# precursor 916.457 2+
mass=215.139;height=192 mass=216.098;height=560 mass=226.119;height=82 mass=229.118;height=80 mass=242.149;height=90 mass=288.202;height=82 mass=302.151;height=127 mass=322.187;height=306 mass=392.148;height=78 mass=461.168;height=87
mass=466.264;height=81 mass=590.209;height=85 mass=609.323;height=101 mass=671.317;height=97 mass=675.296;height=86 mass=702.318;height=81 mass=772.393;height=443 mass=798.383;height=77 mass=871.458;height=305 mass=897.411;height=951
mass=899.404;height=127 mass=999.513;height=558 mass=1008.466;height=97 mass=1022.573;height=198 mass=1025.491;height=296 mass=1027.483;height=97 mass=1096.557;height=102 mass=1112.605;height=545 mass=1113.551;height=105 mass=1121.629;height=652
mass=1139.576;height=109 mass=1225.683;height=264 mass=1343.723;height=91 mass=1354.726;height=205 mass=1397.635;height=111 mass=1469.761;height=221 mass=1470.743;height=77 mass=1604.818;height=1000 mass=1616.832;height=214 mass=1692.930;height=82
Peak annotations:
609.323 → y5
772.393 → y6
871.458 → y7
999.513 → y8
1112.605 → y9
1225.683 → y10
1354.726 → y11
1469.761 → y12
1616.832 → y13
216.098 → b2
461.168 → b4-NH3
590.209 → b5-NH3
702.318 → b6-H2O
242.149 → int LQ
392.148 → int FDE
Candidate: TNFDELLQVYYDAIK (prob. 0.99)
Modifications: none; Formula: C85H126N18O27; Monoisotopic mass: 1830.9040 Da; Explained intensity: 42%; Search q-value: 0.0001; Source protein: Fanconi anemia group J protein (BRIP1, Q9BX63); Organism: Homo sapiens; Order not fixed by the main ion series: T1-N2, Y11-K15

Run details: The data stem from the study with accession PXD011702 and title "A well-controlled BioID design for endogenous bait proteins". Source species: Homo sapiens. The sample: strain: HCT116; material: cells; treatment: doxorubicin and biotin; dose: doxorubicin 1 µM; biotin 50 µM; time: 24 h; medium: McCoy's 5A with dialyzed FBS; extract: streptavidin enrichment of biotinylated proteins. The digest was prepared with trypsin. Instrument for these spectra: Q Exactive. Multiply charged fragments may be listed at their singly charged m/z, since the data were charge-deconvoluted.